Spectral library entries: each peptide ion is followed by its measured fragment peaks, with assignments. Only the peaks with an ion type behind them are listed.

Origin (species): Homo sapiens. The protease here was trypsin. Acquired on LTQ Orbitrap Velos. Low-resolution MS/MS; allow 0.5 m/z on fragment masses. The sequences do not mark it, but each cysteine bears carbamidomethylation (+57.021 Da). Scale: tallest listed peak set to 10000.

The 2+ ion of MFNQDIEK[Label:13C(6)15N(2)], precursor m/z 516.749
155.09 = 243 y1
251.08 = 4070 a2
266.12 = 553 y2-H2O
279.09 = 2145 b2
284.13 = 613 y2
377.75 = 331 y6++
393.12 = 442 b3
397.22 = 1221 y3
398.21 = 333 y3 isotope
451.28 = 1170 y7++
495.12 = 243 y4-NH3
507.53 = 1930 precursor-H2O++
640.29 = 1158 y5
641.29 = 349 y5 isotope
737.30 = 396 y6-NH3
749.26 = 494 b6
754.34 = 10000 y6
755.33 = 3413 y6 isotope
861.31 = 282 b7-NH3
878.31 = 732 b7
879.31 = 323 b7 isotope
901.39 = 2700 y7
902.39 = 1233 y7 isotope
Match probability: 99%

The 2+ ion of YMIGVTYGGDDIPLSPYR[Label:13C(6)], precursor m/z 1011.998
441.18 = 1455 y3
528.21 = 955 y4
738.35 = 10000 y6
739.34 = 2061 y6 isotope
810.25 = 976 b7-H2O
1081.38 = 774 y9
1121.36 = 1037 y10-NH3
1138.52 = 2037 y10
1139.54 = 1072 y10 isotope
1172.48 = 1410 b11
1195.48 = 3312 y11
1196.51 = 1945 y11 isotope
1267.30 = 2357 b12-H2O
1268.35 = 1302 b12-H2O isotope
1285.39 = 3826 b12
1286.36 = 2128 b12 isotope
1358.49 = 1935 y12
1359.50 = 1134 y12 isotope
1459.48 = 3283 y13
1460.52 = 1523 y13 isotope
1582.42 = 928 b15
Match probability: 99%

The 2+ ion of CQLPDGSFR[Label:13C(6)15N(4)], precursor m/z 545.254
185.15 = 106 y1
271.06 = 247 b2-H2O
272.03 = 719 b2-NH3
289.08 = 2629 b2
332.20 = 227 y2
374.19 = 395 a3
384.12 = 356 b3-H2O
385.15 = 475 b3-NH3
402.18 = 4983 b3
403.18 = 604 b3 isotope
476.26 = 1031 y4
536.39 = 8569 precursor-H2O++
591.32 = 275 y5
596.28 = 202 b5-H2O
614.27 = 343 b5
688.32 = 10000 y6
689.33 = 1909 y6 isotope
801.39 = 3521 y7
802.39 = 892 y7 isotope
Match probability: 99%